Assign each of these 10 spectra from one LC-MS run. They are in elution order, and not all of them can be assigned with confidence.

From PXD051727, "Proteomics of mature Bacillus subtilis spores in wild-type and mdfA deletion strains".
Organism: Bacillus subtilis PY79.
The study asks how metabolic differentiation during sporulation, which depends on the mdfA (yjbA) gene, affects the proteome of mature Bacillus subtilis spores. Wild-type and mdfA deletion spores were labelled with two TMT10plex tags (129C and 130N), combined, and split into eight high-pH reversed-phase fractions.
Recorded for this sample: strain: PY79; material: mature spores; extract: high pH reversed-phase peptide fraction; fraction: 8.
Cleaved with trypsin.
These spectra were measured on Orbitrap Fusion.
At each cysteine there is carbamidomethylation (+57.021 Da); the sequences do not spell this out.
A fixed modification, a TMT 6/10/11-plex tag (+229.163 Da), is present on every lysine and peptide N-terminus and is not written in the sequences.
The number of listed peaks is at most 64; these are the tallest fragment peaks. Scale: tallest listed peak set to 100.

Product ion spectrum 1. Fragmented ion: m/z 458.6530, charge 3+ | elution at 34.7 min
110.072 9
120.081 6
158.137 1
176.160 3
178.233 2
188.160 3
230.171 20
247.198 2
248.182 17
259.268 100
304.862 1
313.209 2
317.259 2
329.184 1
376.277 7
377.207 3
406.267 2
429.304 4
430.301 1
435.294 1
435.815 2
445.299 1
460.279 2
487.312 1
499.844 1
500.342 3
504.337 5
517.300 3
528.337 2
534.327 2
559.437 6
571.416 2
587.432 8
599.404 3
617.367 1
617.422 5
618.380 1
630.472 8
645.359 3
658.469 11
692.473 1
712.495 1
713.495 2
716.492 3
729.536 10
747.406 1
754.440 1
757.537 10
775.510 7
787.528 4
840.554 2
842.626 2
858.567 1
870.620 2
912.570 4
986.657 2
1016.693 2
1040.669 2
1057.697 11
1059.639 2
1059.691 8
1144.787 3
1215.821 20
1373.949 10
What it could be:
  KIAVAGK | 0.55
  another sequence or form | 0.45
Peak labels: 376.277 y1 | 504.337 y3 | 787.528 y6 | 587.432 b1 | 870.620 b4 | 435.815 b4^2 | 499.844 b6^2 | 487.312 y3-NH3 | 559.437 a1 | 842.626 a4 | 1373.949 precursor | 230.171 tag ion

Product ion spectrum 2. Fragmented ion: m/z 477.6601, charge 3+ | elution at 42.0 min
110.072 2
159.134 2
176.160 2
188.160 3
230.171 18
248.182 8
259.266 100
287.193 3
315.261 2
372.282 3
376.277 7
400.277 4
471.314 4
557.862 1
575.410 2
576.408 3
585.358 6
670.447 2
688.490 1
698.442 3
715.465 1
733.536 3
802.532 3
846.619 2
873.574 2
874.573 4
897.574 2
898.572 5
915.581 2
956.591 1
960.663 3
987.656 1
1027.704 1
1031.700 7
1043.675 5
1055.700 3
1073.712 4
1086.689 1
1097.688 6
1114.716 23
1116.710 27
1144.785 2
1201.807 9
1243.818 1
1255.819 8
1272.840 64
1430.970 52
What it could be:
  GIANLKK | 0.90
Peak labels: 376.277 y1 | 733.536 y2 | 846.619 y3 | 960.663 y4 | 1031.700 y5 | 1144.785 y6 | 287.193 b1 | 400.277 b2 | 471.314 b3 | 585.358 b4 | 698.442 b5 | 1055.700 b6 | 372.282 a2 | 670.447 a5 | 1027.704 a6 | 1430.970 precursor | 230.171 tag ion

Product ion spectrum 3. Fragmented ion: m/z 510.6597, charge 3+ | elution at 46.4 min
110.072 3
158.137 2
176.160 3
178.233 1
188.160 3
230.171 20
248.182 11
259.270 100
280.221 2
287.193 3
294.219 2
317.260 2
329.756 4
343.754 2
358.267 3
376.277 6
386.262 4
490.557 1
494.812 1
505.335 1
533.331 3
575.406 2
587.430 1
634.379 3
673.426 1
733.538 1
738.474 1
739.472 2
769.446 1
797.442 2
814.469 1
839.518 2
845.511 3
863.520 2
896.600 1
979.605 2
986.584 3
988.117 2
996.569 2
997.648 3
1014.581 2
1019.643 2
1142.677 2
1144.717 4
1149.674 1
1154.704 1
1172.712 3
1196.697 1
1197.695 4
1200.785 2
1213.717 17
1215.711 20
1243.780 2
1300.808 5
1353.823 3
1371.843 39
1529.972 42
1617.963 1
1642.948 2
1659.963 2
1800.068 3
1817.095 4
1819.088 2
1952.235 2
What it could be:
  GVFTYKK | 0.90
Peak labels: 376.277 y1 | 733.538 y2 | 896.600 y3 | 997.648 y4 | 1144.717 y5 | 1243.780 y6 | 287.193 b1 | 386.262 b2 | 533.331 b3 | 634.379 b4 | 797.442 b5 | 1154.704 b6 | 358.267 a2 | 505.335 a3 | 769.446 a5 | 1529.972 precursor | 230.171 tag ion

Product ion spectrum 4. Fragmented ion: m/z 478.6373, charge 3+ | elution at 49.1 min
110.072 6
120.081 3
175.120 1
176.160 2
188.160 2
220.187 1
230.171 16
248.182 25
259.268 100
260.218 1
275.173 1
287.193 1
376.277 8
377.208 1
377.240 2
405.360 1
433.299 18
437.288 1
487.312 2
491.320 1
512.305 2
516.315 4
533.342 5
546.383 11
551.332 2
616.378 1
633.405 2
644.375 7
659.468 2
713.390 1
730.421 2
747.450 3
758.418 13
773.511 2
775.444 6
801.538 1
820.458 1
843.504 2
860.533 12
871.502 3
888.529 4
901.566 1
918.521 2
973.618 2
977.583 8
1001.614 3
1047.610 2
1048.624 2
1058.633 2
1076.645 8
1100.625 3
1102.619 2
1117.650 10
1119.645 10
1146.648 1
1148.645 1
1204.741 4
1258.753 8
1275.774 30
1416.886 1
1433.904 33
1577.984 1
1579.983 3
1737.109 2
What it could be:
  FRQNLLGK | 0.99
Peak labels: 376.277 y1 | 433.299 y2 | 546.383 y3 | 659.468 y4 | 773.511 y5 | 901.566 y6 | 377.240 b1 | 533.342 b2 | 775.444 b4 | 888.529 b5 | 1001.614 b6 | 1058.633 b7 | 516.315 b2-NH3 | 644.375 b3-NH3 | 758.418 b4-NH3 | 871.502 b5-NH3 | 633.405 a3 | 747.450 a4 | 860.533 a5 | 973.618 a6 | 1433.904 precursor | 120.081 imm F | 230.171 tag ion

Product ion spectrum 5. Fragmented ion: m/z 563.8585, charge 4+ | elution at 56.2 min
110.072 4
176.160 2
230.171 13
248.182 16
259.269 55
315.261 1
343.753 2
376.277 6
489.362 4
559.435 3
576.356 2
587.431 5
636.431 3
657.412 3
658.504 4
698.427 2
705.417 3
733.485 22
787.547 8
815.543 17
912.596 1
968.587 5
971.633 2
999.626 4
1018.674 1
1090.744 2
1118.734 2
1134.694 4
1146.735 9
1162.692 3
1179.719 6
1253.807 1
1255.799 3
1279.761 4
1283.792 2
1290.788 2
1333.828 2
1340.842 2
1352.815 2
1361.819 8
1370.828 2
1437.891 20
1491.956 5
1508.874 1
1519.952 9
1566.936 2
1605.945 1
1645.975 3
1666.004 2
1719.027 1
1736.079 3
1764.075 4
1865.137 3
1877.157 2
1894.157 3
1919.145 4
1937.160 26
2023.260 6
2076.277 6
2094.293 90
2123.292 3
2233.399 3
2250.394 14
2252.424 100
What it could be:
  KVEPSYKPFLK | 0.99
Peak labels: 376.277 y1 | 489.362 y2 | 636.431 y3 | 733.485 y4 | 1090.744 y5 | 1253.807 y6 | 1340.842 y7 | 1437.891 y8 | 1566.936 y9 | 1666.004 y10 | 587.431 b1 | 343.753 b2^2 | 815.543 b3 | 912.596 b4 | 999.626 b5 | 1162.692 b6 | 1519.952 b7 | 1764.075 b9 | 1877.157 b10 | 559.435 a1 | 658.504 a2 | 787.547 a3 | 971.633 a5 | 1134.694 a6 | 1491.956 a7 | 1736.079 a9 | 2252.424 precursor | 705.417 int(PSYK) | 230.171 tag ion

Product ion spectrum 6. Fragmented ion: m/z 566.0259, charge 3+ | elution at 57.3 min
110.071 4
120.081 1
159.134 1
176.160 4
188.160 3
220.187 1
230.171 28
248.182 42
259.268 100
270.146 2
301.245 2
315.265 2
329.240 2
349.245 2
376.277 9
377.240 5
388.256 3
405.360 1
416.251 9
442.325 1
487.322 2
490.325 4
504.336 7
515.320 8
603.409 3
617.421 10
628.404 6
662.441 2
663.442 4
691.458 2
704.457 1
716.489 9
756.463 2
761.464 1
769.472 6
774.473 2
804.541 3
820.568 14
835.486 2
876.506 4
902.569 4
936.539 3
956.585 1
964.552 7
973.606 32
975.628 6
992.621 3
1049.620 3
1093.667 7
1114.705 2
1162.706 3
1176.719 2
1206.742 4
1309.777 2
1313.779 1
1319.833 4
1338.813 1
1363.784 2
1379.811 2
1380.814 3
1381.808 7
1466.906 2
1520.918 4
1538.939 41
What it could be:
  FLLTGDSKK | 0.90
Peak labels: 376.277 y1 | 820.568 y3 | 992.621 y5 | 1093.667 y6 | 1206.742 y7 | 1319.833 y8 | 377.240 b1 | 490.325 b2 | 603.409 b3 | 704.457 b4 | 876.506 b6 | 349.245 a1 | 120.081 imm F | 230.171 tag ion

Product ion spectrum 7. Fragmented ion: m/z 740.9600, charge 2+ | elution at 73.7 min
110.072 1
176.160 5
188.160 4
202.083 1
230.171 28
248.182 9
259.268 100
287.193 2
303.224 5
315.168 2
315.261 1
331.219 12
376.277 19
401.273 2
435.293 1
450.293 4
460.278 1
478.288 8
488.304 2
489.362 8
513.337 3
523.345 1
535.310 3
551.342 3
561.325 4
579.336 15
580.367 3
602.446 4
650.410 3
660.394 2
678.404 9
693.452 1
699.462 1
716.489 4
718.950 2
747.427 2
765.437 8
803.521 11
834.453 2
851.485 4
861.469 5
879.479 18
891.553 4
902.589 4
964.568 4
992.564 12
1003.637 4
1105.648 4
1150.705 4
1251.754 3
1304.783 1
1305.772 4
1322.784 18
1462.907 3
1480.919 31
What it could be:
  TFTVSNLIK | 0.99
Peak labels: 376.277 y1 | 489.362 y2 | 602.446 y3 | 716.489 y4 | 803.521 y5 | 902.589 y6 | 1003.637 y7 | 1150.705 y8 | 331.219 b1 | 478.288 b2 | 579.336 b3 | 678.404 b4 | 765.437 b5 | 879.479 b6 | 992.564 b7 | 1105.648 b8 | 699.462 y4-NH3 | 460.278 b2-H2O | 561.325 b3-H2O | 660.394 b4-H2O | 747.427 b5-H2O | 861.469 b6-H2O | 303.224 a1 | 450.293 a2 | 551.342 a3 | 650.410 a4 | 851.485 a6 | 964.568 a7 | 1480.919 precursor | 202.083 int(SN) | 315.168 int(SNL) | 230.171 tag ion

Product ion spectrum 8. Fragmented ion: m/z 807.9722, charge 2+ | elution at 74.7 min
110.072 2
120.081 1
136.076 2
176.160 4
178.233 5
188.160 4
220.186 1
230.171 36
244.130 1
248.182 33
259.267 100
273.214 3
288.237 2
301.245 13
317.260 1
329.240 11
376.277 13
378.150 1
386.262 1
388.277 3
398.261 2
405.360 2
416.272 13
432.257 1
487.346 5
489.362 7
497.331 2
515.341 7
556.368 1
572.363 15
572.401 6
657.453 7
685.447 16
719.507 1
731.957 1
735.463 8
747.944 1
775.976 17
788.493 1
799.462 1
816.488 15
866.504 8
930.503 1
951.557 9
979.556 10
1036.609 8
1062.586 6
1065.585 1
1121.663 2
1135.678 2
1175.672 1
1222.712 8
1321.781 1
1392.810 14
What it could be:
  VSVGIMYM(+15.99)IK | 0.99
Peak labels: 376.277 y1 | 489.362 y2 | 799.462 y4 | 930.503 y5 | 329.240 b1 | 416.272 b2 | 515.341 b3 | 572.363 b4 | 685.447 b5 | 816.488 b6 | 979.556 b7 | 572.401 y3-CH4SO | 735.463 y4-CH4SO | 866.504 y5-CH4SO | 1036.609 y7-CH4SO | 1135.678 y8-CH4SO | 1222.712 y9-CH4SO | 398.261 b2-H2O | 497.331 b3-H2O | 1062.586 b8-CH4SO | 1175.672 b9-CH4SO | 301.245 a1 | 388.277 a2 | 487.346 a3 | 657.453 a5 | 788.493 a6 | 951.557 a7 | 775.976 precursor-CH4SO^2 | 244.130 int(SVG) | 136.076 imm Y | 230.171 tag ion

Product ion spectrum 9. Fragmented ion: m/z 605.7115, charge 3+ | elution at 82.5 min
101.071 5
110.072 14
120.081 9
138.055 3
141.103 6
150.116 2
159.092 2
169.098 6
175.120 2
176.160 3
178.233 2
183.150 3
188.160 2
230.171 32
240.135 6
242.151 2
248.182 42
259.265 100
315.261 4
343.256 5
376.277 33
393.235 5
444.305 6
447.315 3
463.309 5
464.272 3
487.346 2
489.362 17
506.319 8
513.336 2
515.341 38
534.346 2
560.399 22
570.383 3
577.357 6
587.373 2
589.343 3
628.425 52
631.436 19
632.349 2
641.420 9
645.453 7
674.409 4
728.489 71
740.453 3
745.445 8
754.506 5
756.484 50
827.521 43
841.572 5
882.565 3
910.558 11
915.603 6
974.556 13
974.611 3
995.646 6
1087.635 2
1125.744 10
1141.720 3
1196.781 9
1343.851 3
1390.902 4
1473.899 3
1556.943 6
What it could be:
  ITALQAM(+15.99)LPAALK | 0.99
Peak labels: 376.277 y1 | 489.362 y2 | 560.399 y3 | 631.436 y4 | 728.489 y5 | 841.572 y6 | 343.256 b1 | 444.305 b2 | 515.341 b3 | 628.425 b4 | 756.484 b5 | 827.521 b6 | 974.556 b7 | 1087.635 b8 | 995.646 y8-CH4SO | 910.558 b7-CH4SO | 315.261 a1 | 487.346 a3 | 141.103 int(PA-CO) | 169.098 int(PA) | 240.135 int(PAA) | 242.151 int(LQ) | 101.071 imm Q | 230.171 tag ion

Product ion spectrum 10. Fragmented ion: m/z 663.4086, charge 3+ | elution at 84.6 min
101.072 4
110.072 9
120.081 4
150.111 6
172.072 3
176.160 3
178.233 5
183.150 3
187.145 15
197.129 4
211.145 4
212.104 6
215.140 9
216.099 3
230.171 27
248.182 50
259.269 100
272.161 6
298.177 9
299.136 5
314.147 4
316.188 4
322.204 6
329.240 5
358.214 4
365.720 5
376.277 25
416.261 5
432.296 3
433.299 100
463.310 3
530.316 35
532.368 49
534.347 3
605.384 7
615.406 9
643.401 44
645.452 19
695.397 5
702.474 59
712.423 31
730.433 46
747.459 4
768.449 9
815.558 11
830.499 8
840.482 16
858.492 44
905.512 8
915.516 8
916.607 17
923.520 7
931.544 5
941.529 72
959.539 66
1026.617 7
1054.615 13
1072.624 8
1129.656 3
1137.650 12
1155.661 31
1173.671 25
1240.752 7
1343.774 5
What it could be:
  VSNLSQTITIGLVGK | 0.99
Peak labels: 376.277 y1 | 433.299 y2 | 532.368 y3 | 645.452 y4 | 702.474 y5 | 815.558 y6 | 916.607 y7 | 830.499 y14^2 | 329.240 b1 | 530.316 b3 | 643.401 b4 | 730.433 b5 | 858.492 b6 | 959.539 b7 | 1072.624 b8 | 1173.671 b9 | 1343.774 b11 | 712.423 b5-H2O | 840.482 b6-H2O | 941.529 b7-H2O | 1054.615 b8-H2O | 1155.661 b9-H2O | 615.406 a4 | 931.544 a7 | 187.145 int(TI-CO) | 197.129 int(TI-H2O) | 215.140 int(TI) | 216.099 int(SQ) | 272.161 int(TIG) | 298.177 int(TIT-H2O) | 316.188 int(TIT) | 101.072 imm Q | 230.171 tag ion